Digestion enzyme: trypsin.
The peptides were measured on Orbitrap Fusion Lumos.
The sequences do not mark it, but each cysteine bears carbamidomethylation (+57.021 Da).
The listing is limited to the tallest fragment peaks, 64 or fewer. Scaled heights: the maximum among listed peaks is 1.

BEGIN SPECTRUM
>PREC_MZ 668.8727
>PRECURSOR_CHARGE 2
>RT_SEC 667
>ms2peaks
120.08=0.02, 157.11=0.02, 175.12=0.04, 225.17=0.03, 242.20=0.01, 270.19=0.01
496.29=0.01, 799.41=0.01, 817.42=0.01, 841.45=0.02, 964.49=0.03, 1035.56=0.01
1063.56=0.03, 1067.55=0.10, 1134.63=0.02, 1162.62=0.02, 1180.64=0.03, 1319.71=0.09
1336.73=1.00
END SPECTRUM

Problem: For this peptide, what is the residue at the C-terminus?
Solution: R, that is, arginine.

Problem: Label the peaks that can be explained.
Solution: {"175.12": "y1+ +R", "841.45": "y7+", "1067.55": "y9+ +PE", "1180.64": "y10+ +I", "270.19": "b2+ +RI", "496.29": "b4+ +PE", "817.42": "b7+ +FSS", "964.49": "b8+ +F", "1063.56": "b9+ +V", "1162.62": "b10+ +V", "157.11": "y1-H2O+", "799.41": "b7-H2O+", "242.20": "a2+", "1035.56": "a9+", "1134.63": "a10+", "1336.73": "precursor+", "120.08": "imm(F)"}

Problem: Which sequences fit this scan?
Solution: RIPEFSSFVVR
Confidence in the match: 99%
Not ruled out: none found